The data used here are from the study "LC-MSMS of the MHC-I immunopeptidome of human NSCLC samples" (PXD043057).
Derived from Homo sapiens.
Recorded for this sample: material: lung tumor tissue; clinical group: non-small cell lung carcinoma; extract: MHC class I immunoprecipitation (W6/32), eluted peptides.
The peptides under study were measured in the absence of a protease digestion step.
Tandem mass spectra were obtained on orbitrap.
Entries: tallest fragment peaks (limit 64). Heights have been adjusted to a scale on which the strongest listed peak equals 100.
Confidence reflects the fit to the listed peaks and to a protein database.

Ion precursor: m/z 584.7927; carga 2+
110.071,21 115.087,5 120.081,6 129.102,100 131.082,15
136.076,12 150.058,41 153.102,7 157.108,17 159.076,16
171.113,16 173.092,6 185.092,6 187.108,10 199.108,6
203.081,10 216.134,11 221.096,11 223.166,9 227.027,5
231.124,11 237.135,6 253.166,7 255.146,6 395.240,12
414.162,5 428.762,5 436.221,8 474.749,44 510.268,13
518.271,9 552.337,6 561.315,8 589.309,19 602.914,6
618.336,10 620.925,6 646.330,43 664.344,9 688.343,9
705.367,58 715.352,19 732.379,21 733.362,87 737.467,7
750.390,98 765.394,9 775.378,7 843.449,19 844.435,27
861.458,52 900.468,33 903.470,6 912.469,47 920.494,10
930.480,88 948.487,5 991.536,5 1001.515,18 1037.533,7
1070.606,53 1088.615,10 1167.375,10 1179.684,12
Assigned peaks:
* 150.058 = y1
* 221.096 = y2
* 436.221 = y4
* 518.271 = b4
* 589.309 = b5
* 646.330 = b6
* 733.362 = b7
* 861.458 = b8
* 948.487 = b9
* 474.749 = b9^2
* 510.268 = b10^2
* 237.135 = b2-17
* 715.352 = b7-18
* 843.449 = b8-18
* 844.435 = b8-17
* 930.480 = b9-18
* 1001.515 = b10-18
* 561.315 = a5
* 618.336 = a6
* 705.367 = a7
* 920.494 = a9
* 131.082 = int. SA-28
* 159.076 = int. SA
* 171.113 = int. PT-28
* 199.108 = int. PT
* 216.134 = int. SK
* 136.076 = Y immonium
Call: RPTYAGSKSAM
Confidence: 99%
Mods: none | Elemental formula: C49H81N15O16S | Calculated mass: 1167.5706 Da | Precursor error: +0.2 ppm | Share of listed intensity explained: 52%